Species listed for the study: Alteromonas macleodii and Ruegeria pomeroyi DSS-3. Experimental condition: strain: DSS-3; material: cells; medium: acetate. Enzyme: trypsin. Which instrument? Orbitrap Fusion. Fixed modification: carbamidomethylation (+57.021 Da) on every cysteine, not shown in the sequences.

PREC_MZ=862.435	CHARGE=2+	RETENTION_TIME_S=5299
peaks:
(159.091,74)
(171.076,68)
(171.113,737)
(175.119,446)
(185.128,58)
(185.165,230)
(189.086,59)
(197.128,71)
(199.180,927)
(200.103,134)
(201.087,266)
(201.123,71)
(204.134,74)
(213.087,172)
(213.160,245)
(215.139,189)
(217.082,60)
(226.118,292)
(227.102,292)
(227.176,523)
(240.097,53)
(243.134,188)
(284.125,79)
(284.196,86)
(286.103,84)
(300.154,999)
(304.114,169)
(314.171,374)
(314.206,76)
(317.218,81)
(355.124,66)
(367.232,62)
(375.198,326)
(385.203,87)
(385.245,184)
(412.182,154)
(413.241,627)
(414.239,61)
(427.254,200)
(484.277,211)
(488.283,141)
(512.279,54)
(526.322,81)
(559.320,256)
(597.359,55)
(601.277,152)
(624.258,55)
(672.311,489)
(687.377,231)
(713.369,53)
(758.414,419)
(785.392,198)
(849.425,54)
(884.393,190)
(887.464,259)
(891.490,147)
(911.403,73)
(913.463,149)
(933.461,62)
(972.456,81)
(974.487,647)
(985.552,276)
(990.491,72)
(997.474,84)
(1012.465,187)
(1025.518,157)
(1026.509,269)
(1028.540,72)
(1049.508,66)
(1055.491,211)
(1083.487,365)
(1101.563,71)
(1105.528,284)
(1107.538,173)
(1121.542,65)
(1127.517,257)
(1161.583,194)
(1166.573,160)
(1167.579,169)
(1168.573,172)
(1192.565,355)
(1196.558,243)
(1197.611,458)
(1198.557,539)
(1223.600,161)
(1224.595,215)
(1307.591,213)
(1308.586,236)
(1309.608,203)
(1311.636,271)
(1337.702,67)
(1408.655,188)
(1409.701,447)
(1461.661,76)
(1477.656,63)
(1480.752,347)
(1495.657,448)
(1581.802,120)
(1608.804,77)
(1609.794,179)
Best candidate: VAELIATMRPDPDAQP (prob. 99%)
Modifications: none
Calculated monoisotopic mass: 1722.8611 Da
Matched intensity: 33%
Cleavages seen: 10 of 15
Source protein: Lipoprotein (SPO1486, Q5LTC8)
Species: Ruegeria pomeroyi
Stretches of unproven order: V1-A2, T7-R9, P10-D11, P12-D13
Peak assignments:
y10	1127.52
y11	1198.56
y12	1311.64
b2	171.11
b3	300.15
b4	413.24
b5	526.32
b6	597.36
b9	985.55
b11	1197.61
b13	1409.70
b14	1480.75
b15	1608.80
y2-H2O	226.12
y2-NH3	227.10
y4-H2O	412.18
y6-H2O	624.26
b9-H2O++	484.28
a4	385.25
internal-PDA	284.13
internal-AEL	314.17
internal-MRP	385.20
internal-AELI	427.25